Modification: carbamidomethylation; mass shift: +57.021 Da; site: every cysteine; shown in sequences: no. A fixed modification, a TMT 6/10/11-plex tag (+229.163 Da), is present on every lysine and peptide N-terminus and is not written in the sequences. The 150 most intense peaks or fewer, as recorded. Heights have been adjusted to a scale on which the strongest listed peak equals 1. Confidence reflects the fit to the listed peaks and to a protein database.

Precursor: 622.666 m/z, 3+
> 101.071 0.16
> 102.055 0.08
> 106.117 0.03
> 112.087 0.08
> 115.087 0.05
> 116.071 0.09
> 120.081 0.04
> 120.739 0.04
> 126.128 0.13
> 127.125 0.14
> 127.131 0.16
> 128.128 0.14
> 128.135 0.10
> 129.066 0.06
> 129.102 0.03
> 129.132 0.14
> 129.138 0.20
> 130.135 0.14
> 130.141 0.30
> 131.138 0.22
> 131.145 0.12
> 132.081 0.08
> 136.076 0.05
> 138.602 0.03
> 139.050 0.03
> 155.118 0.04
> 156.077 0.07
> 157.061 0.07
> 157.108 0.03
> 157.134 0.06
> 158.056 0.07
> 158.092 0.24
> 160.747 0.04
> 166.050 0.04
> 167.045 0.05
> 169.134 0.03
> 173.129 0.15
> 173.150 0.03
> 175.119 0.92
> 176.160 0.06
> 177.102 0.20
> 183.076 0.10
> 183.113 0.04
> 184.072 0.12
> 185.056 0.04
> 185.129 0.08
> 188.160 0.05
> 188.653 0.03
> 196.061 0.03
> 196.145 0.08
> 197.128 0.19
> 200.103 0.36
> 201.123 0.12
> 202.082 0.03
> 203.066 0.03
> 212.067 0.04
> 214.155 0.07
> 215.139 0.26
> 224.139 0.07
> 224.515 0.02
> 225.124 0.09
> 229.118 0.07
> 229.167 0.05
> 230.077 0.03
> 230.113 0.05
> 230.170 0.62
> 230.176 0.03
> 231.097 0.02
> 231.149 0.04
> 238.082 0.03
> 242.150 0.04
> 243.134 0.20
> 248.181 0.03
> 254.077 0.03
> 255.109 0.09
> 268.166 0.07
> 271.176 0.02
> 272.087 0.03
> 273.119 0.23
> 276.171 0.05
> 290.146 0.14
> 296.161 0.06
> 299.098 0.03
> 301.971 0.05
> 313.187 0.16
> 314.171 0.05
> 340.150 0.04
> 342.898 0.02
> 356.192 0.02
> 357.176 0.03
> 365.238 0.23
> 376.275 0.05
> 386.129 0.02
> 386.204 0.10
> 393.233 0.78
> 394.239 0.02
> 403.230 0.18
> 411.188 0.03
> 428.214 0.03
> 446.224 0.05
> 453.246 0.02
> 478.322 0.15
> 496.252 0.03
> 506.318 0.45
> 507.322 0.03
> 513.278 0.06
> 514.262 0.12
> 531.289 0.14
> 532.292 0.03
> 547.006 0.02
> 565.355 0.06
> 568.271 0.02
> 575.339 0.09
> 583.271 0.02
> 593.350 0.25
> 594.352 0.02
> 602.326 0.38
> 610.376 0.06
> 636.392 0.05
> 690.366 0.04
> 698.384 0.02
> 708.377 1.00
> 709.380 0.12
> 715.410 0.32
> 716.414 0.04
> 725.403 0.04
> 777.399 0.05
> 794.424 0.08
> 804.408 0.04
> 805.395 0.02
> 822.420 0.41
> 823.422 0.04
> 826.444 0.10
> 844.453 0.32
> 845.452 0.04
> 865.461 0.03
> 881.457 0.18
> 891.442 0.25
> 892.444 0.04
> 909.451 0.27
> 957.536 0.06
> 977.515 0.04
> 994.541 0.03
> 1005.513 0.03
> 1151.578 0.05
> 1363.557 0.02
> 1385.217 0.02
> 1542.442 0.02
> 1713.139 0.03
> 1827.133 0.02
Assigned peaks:
* 708.377 = b4
* 175.119 = y1
* 393.233 = b1
* 230.170 = whole tag
* 506.318 = b2
* 822.420 = b5
* 602.326 = y5
* 200.103 = internal AQ
* 844.453 = y7
* 715.410 = y6
* 130.141 = reporter
* 909.451 = b6
* 215.139 = internal LE-CO
* 891.442 = b6-H2O
* 593.350 = b3
* 158.092 = y1-NH3
* 273.119 = y2-NH3
* 365.238 = a1
* 131.138 = reporter
* 129.138 = reporter
* 243.134 = internal LE
* 403.230 = y3
* 881.457 = a6
* 101.071 = immonium Q
* 313.187 = internal LAQ
* 127.131 = reporter
* 478.322 = a2
* 173.129 = internal LS-CO
* 290.146 = y2
* 128.128 = reporter
* 531.289 = y4
* 127.125 = reporter
* 129.132 = reporter
* 130.135 = reporter
* 126.128 = reporter
* 709.380 = b4 M+1
* 514.262 = y4-NH3
* 201.123 = internal LS
* 184.072 = internal NS-H2O
* 131.145 = reporter
* 826.444 = y7-H2O
* 128.135 = reporter
* 386.204 = y3-NH3
* 575.339 = b3-H2O
* 225.124 = internal LE-H2O
* 102.055 = immonium E
* 185.129 = internal LA
* 112.087 = immonium R-NH3
* 794.424 = a5
* 229.118 = internal LD
* 214.155 = internal QL-CO
* 513.278 = y4-H2O
* 296.161 = internal ELA-H2O
* 157.134 = internal LA-CO
* 565.355 = a3
* 957.536 = y8
* 1151.578 = b8
* 314.171 = internal ELA
* 136.076 = immonium Y
* 185.056 = internal SD-H2O
* 892.444 = b6-H2O M+1
* 690.366 = b4-H2O
* 242.150 = internal QL
* 183.113 = internal LS-H2O
* 845.452 = y7 M+1
* 716.414 = y6 M+1
* 804.408 = b5-H2O
* 823.422 = b5 M+1
* 230.077 = internal DN
* 203.066 = internal SD
* 202.082 = internal NS
* 428.214 = internal AQLD
* 1005.513 = b7-NH3
* 157.108 = y1-H2O
* 357.176 = internal QLD
* 507.322 = b2 M+1
* 532.292 = y4 M+1
* 805.395 = b5-NH3
* 698.384 = y6-NH3
* 594.352 = b3 M+1
* 394.239 = b1 M+1
Peptide candidates: {"YLSDNSLELAQLDR": "very strong, 99%"}
Elemental formula: C78[13C]4H133N20[15N]O28
Backbone bonds with an ion: 13 of 13
From protein: Histone PARylation factor 1-like (CG1218, Q9VNI3)
Residues: 292-305
Protein's organism: Drosophila melanogaster
Residues whose order the peaks leave open: none

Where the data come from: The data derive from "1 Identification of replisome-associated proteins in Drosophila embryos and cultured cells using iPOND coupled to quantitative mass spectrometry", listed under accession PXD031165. Sample species: Drosophila melanogaster. EdU pulse (about 10 min) or thymidine chase (30 min), formaldehyde fixation, click biotinylation, streptavidin capture; trypsin digestion, TMT10plex labelling, MudPIT LC-MS/MS on Exploris 480 (embryos) or Q Exactive HF (S2 cells), Proteome Discoverer search results. Conditions of this sample: material: whole embryos; time: 3-5 h after egg laying (post-MZT); extract: iPOND streptavidin pull-down of EdU-labelled nascent chromatin; multiplexed conditions: EdU pulse and thymidine chase replicates. Cleavage enzyme: trypsin. Fragmentation | HCD.